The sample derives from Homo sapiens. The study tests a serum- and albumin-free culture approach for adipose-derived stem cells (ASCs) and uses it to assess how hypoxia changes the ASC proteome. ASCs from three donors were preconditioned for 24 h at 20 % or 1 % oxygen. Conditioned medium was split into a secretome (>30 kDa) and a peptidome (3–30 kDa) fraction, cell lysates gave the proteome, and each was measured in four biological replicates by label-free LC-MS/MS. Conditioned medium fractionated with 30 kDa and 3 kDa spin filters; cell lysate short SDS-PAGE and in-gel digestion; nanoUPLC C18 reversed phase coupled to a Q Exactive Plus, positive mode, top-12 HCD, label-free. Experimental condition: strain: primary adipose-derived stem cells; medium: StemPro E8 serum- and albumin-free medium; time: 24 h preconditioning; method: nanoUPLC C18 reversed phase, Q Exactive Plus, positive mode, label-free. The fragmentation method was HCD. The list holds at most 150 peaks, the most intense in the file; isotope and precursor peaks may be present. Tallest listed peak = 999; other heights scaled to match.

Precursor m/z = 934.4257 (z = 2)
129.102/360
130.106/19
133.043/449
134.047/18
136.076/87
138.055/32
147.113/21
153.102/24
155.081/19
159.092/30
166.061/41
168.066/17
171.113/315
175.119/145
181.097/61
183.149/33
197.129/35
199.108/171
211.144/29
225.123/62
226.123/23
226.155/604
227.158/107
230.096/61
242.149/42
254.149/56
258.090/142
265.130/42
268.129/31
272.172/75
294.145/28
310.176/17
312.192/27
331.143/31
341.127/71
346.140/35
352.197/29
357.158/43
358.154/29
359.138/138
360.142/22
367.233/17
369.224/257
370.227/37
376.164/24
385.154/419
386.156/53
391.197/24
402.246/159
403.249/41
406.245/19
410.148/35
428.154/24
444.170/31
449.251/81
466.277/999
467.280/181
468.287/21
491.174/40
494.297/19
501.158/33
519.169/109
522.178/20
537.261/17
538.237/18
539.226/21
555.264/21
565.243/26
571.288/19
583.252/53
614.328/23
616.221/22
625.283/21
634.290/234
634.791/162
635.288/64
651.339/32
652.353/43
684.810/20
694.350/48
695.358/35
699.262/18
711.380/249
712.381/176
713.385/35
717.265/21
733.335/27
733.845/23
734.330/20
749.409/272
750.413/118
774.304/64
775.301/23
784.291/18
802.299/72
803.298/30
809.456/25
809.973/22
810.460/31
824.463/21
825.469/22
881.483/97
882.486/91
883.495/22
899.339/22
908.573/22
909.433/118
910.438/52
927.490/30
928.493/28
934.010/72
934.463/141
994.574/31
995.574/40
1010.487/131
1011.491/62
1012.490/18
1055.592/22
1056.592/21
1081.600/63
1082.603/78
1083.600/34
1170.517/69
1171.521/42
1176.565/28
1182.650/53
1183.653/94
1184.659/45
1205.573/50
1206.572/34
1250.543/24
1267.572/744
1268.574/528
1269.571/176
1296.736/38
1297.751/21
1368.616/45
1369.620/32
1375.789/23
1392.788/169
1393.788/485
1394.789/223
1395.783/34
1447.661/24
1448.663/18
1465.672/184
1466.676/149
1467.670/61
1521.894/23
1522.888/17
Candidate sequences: {"QLC(cam)PTPC(cam)TC(cam)PWPPPR as its M+1 isotope": "90%"}
Calculated monoisotopic mass: 1865.8375 Da; Intensity explained: 59%; Source protein: CCN family member 5 (CCN5, O76076); Precursor neutral mass: 1866.837 Da (M+1 peak); Stretches of unproven order: Q1-L2
Matched peaks: C(cam) immonium = 133.043 | C(cam) immonium isotope = 134.047 | W immonium = 159.092 | int(PT-CO) = 171.113 | y(1) = 175.119 | int(PT-H2O) = 181.097 | int(PT) = 199.108 | b(2)-NH3 = 225.123 | int(C(cam)P-CO) = 230.096 | b(2) = 242.149 | int(C(cam)P) = 258.090 | y(2) = 272.172 | int(C(cam)PT-H2O) = 341.127 | y(3)-NH3 = 352.197 | int(C(cam)PT) = 359.138 | int(C(cam)PT) isotope = 360.142 | y(3) = 369.224 | y(3) isotope = 370.227 | b(3)-NH3 = 385.154 | b(3)-NH3 isotope = 386.156 | int(C(cam)PW) = 444.170 | y(4)-NH3 = 449.251 | y(4) = 466.277 | y(4) isotope = 467.280 | y(4) 2nd isotope = 468.287 | int(PC(cam)TC(cam)) = 519.169 | b(5)-NH3 = 583.252 | int(PC(cam)TC(cam)P) = 616.221 | y(10)-H2O^2 = 625.283 | y(10)^2 = 634.290 | y(10)^2 isotope = 634.791 | y(10)^2 2nd isotope = 635.288 | y(5) = 652.353 | y(11)^2 = 684.810 | int(PTPC(cam)TC(cam)) = 717.265 | y(12)^2 = 733.335 | y(6) = 749.409 | y(6) isotope = 750.413 | int(PC(cam)TC(cam)PW) = 802.299 | int(PC(cam)TC(cam)PW) isotope = 803.298 | y(7) = 909.433 | y(7) isotope = 910.438 | y(8) = 1010.487 | y(8) isotope = 1011.491 | y(8) 2nd isotope = 1012.490 | y(9) = 1170.517 | y(9) isotope = 1171.521 | y(10)-NH3 = 1250.543 | y(10) = 1267.572 | y(10) isotope = 1268.574 | y(10) 2nd isotope = 1269.571 | y(11) = 1368.616 | y(11) isotope = 1369.620 | y(12)-H2O = 1447.661 | y(12)-H2O isotope = 1448.663 | y(12) = 1465.672 | y(12) isotope = 1466.676 | y(12) 2nd isotope = 1467.670